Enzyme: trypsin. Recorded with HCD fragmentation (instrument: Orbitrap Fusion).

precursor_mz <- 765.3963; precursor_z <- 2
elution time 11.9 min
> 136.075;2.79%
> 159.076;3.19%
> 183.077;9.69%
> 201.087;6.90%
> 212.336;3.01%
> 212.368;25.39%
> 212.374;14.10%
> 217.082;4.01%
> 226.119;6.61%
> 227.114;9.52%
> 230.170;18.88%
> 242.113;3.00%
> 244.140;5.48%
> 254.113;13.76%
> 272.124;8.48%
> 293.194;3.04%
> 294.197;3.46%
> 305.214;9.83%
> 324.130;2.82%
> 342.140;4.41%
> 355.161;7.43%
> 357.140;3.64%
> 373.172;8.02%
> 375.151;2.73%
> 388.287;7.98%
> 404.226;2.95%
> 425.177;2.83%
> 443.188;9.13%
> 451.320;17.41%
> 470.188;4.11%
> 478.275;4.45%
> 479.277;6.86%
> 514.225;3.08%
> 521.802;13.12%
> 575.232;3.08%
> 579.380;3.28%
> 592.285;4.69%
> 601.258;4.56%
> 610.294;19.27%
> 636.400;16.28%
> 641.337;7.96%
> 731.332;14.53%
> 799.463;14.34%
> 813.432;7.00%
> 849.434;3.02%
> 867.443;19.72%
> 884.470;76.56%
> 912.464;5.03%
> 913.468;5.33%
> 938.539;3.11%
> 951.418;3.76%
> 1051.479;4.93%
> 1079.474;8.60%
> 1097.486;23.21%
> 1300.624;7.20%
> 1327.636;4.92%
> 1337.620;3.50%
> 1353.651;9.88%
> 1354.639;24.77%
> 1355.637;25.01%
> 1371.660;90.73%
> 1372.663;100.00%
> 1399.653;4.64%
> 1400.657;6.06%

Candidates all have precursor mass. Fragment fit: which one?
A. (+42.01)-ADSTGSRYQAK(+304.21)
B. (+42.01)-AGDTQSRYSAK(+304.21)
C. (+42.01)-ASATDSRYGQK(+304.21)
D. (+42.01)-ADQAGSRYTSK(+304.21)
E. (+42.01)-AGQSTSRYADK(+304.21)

Best fit: C
The b and y ion matches total 2 for A, 2 for B, 12 for C, 3 for D and 2 for E.

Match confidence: high
Annotated peaks:
| m/z | ion |
|---|---|
| 451.320 | y1 |
| 579.380 | y2 |
| 636.400 | y3 |
| 799.463 | y4 |
| 521.802 | y6²⁺ |
| 201.087 | b2 |
| 272.124 | b3 |
| 373.172 | b4 |
| 575.232 | b6 |
| 731.332 | b7 |
| 951.418 | b9 |
| 1079.474 | b10 |
| 938.539 | y5-NH3 |
| 183.077 | b2-H2O |
| 254.113 | b3-H2O |
| 355.161 | b4-H2O |
| 470.188 | b5-H2O |
| 1051.479 | a10 |
| 375.151 | internal SATD |
| 136.075 | imm. Y |
| 305.214 | cleaved tag |